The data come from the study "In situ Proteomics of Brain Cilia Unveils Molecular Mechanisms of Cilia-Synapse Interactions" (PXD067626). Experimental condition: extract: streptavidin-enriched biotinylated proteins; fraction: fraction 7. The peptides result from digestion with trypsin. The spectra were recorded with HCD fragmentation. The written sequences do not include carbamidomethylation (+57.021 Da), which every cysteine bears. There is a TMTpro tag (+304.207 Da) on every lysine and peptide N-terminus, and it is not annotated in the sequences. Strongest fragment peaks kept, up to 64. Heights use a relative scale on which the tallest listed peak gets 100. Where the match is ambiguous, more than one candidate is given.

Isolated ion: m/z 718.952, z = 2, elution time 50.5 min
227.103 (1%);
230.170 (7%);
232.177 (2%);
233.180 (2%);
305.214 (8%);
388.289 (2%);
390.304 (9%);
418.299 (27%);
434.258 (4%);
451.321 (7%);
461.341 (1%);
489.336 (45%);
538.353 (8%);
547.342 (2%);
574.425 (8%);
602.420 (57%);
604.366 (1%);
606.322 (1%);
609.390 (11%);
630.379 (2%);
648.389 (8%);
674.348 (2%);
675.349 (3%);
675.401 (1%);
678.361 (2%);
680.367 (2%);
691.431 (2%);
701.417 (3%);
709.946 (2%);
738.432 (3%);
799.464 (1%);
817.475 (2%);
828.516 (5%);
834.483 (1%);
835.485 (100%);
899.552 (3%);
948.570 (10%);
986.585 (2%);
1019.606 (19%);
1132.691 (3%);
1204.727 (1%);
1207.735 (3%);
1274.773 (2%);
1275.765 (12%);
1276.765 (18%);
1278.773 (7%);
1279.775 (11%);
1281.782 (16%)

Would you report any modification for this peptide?
Nope.

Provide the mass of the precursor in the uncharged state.
Subtract 1.00728 from the m/z and multiply the result by 2: 1435.889 Da.

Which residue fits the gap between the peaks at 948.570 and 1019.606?
Observed 71.036, residue mass 71.037, matched to alanine (A).

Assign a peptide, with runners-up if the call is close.
- IAIPEASK [almost certain]

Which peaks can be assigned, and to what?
{"y5": 835.49, "b3": 602.42, "b2": 489.34, "b1": 418.30, "y7": 1019.61, "y3": 609.39, "y6": 948.57, "a1": 390.30, "whole tag": 305.21, "y2": 538.35, "a3": 574.43, "y1": 451.32, "b5": 828.52, "b6": 899.55, "y4": 738.43, "y5-H2O": 817.48, "p-H2O^2": 709.95, "b7": 986.59, "a2": 461.34, "int. PE": 227.10}

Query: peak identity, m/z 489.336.
That peak, m/z 489.336, is b2: the first 2 residues (IA), charge 1+.

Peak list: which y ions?
y1, y2, y3, y4, y5, y6 and y7.

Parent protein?
Dynactin subunit 3 (Dctn3, Q9Z0Y1), residues 76 to 83.

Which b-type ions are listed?
b1, b2, b3, b5, b6 and b7.